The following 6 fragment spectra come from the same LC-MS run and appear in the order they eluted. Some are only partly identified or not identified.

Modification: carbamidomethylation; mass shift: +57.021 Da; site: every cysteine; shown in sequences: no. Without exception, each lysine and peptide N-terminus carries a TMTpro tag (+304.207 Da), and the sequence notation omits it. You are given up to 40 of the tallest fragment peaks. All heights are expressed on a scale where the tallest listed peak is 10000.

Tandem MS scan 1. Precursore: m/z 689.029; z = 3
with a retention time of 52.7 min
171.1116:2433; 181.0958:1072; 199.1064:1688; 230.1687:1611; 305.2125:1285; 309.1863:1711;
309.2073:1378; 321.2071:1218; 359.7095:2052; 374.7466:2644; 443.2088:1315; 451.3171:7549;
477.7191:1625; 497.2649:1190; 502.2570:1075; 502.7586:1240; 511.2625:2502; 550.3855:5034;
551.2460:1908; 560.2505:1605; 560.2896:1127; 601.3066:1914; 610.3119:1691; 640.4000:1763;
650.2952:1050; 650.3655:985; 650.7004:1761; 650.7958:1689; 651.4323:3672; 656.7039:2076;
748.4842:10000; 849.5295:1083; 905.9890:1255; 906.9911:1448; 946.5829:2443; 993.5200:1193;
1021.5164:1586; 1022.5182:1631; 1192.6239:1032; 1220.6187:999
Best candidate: RSS(ph)TSSEPTPTVK 65%; or RS(ph)STSSEPTPTVK 25%; or RSST(ph)SSEPTPTVK 5%
The peaks do not settle the modification site.
Observed mass: 2064.065 Da
Ion assignments, assuming the first: y_4 748.4842; y_1 451.3171; y_2 550.3855; y_3 651.4323; y_4(2+) 374.7466; b_7-98(2+) 511.2625; y_6 946.5829; PT-28 internal 171.1116; b_4-98(2+) 359.7095; b_7-18(2+) 551.2460; b_3-98(2+) 309.1863; b_9-98(2+) 610.3119; PT internal 199.1064; b_7-98 13C 1022.5182; b_7(2+) 560.2505; b_7-98 1021.5164; b_5-18(2+) 443.2088; tag ion 305.2125; y_5 849.5295; PT-18 internal 181.0958; b_9-18(2+) 650.2952

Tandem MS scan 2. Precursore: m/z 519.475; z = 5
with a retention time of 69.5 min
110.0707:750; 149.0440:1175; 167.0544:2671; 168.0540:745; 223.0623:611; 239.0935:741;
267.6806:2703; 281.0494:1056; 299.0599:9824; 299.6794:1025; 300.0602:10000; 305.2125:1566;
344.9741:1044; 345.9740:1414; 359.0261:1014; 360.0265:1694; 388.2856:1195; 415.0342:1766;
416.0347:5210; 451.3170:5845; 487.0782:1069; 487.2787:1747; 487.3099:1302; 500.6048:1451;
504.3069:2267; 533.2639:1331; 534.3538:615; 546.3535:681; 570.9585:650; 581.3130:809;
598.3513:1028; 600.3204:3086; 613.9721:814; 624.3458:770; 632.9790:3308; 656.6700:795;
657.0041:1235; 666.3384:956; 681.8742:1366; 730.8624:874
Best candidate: NSKS(ph)PEEHLEGVM(ox)K 80%; or NS(ph)KSPEEHLEGVM(ox)K 15%
The peaks do not settle the modification site.
Observed mass: 2592.339 Da
Ion assignments, assuming the first: y_1 451.3170; b_11(3+) 632.9790; y_2-64(2+) 267.6806; b_4-98(2+) 504.3069; tag ion 305.2125; b_7-98(2+) 681.8742; b_8(3+) 533.2639; y_2 598.3513; y_2(2+) 299.6794; b_6(2+) 666.3384; b_7(2+) 730.8624; b_10(3+) 613.9721; H immonium 110.0707; b_9(3+) 570.9585; y_2-64 534.3538

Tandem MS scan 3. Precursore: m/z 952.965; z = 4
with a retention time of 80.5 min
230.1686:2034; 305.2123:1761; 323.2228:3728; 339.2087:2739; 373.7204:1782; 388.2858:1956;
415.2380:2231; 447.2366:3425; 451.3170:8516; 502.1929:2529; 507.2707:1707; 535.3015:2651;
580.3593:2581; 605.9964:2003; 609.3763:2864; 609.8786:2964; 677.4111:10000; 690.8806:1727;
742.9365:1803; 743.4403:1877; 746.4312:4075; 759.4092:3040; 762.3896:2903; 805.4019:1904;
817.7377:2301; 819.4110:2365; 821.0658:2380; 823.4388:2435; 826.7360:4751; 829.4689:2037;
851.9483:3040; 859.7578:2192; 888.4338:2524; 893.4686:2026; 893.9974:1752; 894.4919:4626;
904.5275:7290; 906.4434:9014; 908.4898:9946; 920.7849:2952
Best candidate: DSPSAGSPM(ox)EQSESTLSQSPTS(ph)PTTRPTLK 60%; or DSPSAGSPM(ox)EQSESTLSQSPT(ph)SPTTRPTLK 10%; or DSPSAGSPM(ox)EQSESTLSQS(ph)PTSPTTRPTLK 10%; or none of these 20%
The peaks do not settle the modification site.
Observed mass: 3807.831 Da
Ion assignments, assuming the first: b_7 906.4434; y_1 451.3170; y_8(2+) 13C 609.8786; b_5 762.3896; y_8(2+) 609.3763; PM(ox)EQ internal 502.1929; b_7-18 888.4338; b_6 819.4110; y_11-98(2+) 13C 743.4403; y_11-98(2+) 742.9365; tag ion 305.2123; y_14-98(2+) 893.9974; b_2 507.2707

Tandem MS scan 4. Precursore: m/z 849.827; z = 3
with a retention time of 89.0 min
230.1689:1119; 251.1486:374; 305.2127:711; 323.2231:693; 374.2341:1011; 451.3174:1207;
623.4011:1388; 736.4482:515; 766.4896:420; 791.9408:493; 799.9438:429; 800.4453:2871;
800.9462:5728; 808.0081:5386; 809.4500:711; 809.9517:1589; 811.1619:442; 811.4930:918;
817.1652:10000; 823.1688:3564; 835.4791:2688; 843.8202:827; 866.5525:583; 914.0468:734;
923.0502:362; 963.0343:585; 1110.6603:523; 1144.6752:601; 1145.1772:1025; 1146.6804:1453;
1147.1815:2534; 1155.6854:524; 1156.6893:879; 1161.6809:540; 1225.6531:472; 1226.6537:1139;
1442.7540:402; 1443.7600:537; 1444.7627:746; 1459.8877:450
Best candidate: EKPVLSIRT(ph)PDTAK 75%; or none of these 25%
Observed mass: 2546.459 Da
Ion assignments: prec-98(3+) 817.1652; b_9-98(2+) 808.0081; y_5 835.4791; y_3 623.4011; y_1 451.3174; prec-18(3+) 843.8202; b_11-98(2+) 914.0468; tag ion 305.2127; b_11(2+) 963.0343; b_2 866.5525; b_8(2+) 766.4896

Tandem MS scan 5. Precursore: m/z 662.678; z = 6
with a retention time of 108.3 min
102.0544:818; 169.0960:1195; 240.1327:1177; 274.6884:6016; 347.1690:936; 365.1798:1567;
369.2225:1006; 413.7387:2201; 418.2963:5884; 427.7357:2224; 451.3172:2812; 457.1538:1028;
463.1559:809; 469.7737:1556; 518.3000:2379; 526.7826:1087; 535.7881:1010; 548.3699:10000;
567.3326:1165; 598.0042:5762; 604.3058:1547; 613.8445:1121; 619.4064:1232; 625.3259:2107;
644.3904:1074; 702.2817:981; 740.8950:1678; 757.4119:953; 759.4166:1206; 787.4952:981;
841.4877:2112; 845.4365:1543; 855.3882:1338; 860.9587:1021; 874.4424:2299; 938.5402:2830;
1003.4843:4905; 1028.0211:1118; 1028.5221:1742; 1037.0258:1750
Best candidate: LPEDDEPPARPPAPAGASPLAEPAAPPST(ph)PAAPK 65%; or LPEDDEPPARPPAPAGASPLAEPAAPPS(ph)TPAAPK 20%; or LPEDDEPPARPPAPAGAS(ph)PLAEPAAPPSTPAAPK 5%
The peaks do not settle the modification site.
Observed mass: 3970.024 Da
Ion assignments, assuming the first: y_2 548.3699; y_2(2+) 274.6884; b_1 418.2963; b_6 1003.4843; y_1 451.3172; b_5 874.4424; y_9(2+) 625.3259; b_18(2+) 1037.0258; b_18-17(2+) 1028.5221; b_13(2+) 845.4365; y_3 619.4064; b_4 759.4166; PA internal 169.0960; APA internal 240.1327; b_18-18(2+) 1028.0211; b_3 644.3904; PEDD internal 457.1538; y_5 787.4952; E immonium 102.0544; PPST(ph) internal 463.1559

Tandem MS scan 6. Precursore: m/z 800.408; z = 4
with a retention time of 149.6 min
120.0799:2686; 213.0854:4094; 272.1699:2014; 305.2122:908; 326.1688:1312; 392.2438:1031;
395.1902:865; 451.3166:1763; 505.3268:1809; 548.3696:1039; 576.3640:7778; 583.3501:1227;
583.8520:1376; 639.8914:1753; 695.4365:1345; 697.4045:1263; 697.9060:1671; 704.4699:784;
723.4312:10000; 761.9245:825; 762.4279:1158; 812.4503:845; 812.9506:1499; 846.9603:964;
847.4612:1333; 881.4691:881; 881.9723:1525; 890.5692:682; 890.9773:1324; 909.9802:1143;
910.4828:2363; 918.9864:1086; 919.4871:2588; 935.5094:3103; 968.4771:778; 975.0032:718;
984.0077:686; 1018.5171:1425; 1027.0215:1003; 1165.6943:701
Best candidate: SLAFPDLSEGSS(ph)TEDLFQSVKPR 80%; or SLAFPDLSEGS(ph)STEDLFQSVKPR 10%; or SLAFPDLSEGSST(ph)EDLFQSVKPR 5%
The peaks do not settle the modification site.
Observed mass: 3197.603 Da
Ion assignments, assuming the first: b_4 723.4312; b_3 576.3640; PD internal 213.0854; b_6 935.5094; F immonium 120.0799; y_2 272.1699; b_2 505.3268; y_8(2+) 639.8914; y_9(2+) 13C 697.9060; y_11(2+) 13C 812.9506; y_7(2+) 13C 583.8520; a_4 695.4365; y_12-98(2+) 13C 847.4612; PDL internal 326.1688; y_9(2+) 697.4045; y_7(2+) 583.3501; y_10(2+) 13C 762.4279; y_14-98(2+) 918.9864; a_3 548.3696; b_1 392.2438; y_16-98(2+) 1027.0215; y_12-98(2+) 846.9603; tag ion 305.2122; y_11(2+) 812.4503; y_10(2+) 761.9245; y_3 704.4699; y_7 1165.6943; y_5 890.5692

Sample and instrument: Phosphoproteomics runs (pSer/pThr/pTyr) of TMT-labelled multiplexed samples, acquired in several TMT batches, each fractionated before LC-MS. Proteins were proteolysed with trypsin. For these spectra the fragmentation method was HCD.